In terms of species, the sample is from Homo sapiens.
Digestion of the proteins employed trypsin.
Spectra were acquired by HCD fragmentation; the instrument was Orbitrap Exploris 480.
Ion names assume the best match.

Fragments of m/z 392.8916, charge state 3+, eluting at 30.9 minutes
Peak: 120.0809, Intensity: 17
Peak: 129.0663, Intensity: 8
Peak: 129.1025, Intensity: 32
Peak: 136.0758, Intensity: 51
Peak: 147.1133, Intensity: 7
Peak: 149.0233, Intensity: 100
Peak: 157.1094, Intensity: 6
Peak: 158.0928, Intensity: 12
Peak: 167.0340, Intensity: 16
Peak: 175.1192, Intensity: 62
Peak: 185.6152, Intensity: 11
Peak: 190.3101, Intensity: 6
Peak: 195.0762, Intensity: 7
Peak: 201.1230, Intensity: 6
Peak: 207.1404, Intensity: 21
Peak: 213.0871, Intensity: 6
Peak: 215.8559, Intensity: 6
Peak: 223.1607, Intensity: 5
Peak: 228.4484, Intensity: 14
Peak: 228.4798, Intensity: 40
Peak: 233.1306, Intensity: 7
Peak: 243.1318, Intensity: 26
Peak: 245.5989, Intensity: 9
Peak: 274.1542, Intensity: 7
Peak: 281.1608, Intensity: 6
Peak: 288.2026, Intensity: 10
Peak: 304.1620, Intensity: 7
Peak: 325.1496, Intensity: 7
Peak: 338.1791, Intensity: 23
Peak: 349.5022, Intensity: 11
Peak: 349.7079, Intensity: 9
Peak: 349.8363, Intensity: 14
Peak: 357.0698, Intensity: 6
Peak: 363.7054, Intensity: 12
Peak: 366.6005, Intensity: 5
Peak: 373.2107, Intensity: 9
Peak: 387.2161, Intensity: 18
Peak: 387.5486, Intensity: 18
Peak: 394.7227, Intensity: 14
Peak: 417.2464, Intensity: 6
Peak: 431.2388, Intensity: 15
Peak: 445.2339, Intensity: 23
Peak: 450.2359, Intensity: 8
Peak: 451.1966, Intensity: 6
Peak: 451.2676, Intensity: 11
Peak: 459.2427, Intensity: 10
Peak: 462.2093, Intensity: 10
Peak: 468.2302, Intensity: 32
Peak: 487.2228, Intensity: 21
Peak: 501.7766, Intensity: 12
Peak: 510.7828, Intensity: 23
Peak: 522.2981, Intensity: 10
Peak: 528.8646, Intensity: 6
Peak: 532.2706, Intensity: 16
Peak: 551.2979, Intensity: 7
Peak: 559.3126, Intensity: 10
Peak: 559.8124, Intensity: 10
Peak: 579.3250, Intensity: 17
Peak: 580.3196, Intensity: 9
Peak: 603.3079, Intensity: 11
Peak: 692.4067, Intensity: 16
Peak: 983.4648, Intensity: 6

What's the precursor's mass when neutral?
From (m/z − 1.00728) × 3 we get 1175.653 Da.

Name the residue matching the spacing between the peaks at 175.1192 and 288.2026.
Subtraction gives 113.0834, which matches the residue mass of leucine or isoleucine (L/I) (113.0841).

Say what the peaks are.
175.1192 (y1 +R); 288.2026 (y2 +L); 451.2676 (y3 +Y); 522.2981 (y4 +A); 579.3250 (y5 +G); 692.4067 (y6 +L); 510.7828 (y9²⁺ +GRD); 243.1318 (b4²⁺); 363.7054 (b7²⁺ +LGA); 445.2339 (b8²⁺ +Y); 501.7766 (b9²⁺ +L); 157.1094 (y1-H2O); 158.0928 (y1-NH3); 468.2302 (b4-NH3); 387.2161 (parent-NH3³⁺); 136.0758 (Imm-Y); 387.5486 (parent-NH3³⁺ isotope)

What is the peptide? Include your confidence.
RGRDLGAYLR, firm

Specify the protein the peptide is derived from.
Ubiquinol-cytochrome c reductase complex assembly factor 2 (UQCC2, Q9BRT2), residues 23 to 32.

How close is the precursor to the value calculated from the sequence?
Taking 392.8914 as the calculated m/z, the error equals +0.5 ppm.

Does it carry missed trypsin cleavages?
2: after R1 and R3.